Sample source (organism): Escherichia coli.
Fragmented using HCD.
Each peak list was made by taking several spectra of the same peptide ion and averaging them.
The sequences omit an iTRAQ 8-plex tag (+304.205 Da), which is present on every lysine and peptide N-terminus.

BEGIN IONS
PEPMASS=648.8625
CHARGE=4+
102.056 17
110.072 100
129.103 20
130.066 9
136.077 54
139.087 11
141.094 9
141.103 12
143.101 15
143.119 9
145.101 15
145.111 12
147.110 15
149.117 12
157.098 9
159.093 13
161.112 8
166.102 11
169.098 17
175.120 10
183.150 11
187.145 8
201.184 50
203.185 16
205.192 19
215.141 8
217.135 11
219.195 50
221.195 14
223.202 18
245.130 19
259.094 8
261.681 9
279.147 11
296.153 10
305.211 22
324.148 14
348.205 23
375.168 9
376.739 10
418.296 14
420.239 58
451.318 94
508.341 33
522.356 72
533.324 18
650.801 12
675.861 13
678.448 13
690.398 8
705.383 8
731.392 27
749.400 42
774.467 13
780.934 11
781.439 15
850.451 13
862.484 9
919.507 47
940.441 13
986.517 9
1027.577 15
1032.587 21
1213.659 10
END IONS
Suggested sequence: DIDTIGIPIHWGYEGVAK (0.99)
Modified residues: only the fixed ones; Share of listed intensity explained: 60%; Cleavages seen: 13 of 17; Protein's organism: Escherichia coli
Marked peaks:
102.056 E immonium
110.072 H immonium
129.103 GV-CO internal
136.077 Y immonium
157.098 GV internal
159.093 W immonium
187.145 TI-CO internal
215.141 TI internal
261.681 y_2++
296.153 HW-CO internal
305.211 whole tag
324.148 HW internal
348.205 PIH internal
420.239 b_1
451.318 y_1
522.356 y_2
533.324 b_2
675.861 y_9++
678.448 y_4
690.398 b_10++
731.392 b_4-H2O
749.400 b_4
780.934 y_11++
781.439 y_11++ M+1
862.484 b_5
919.507 b_6
986.517 b_15++
1027.577 y_7
1032.587 b_7
1213.659 y_8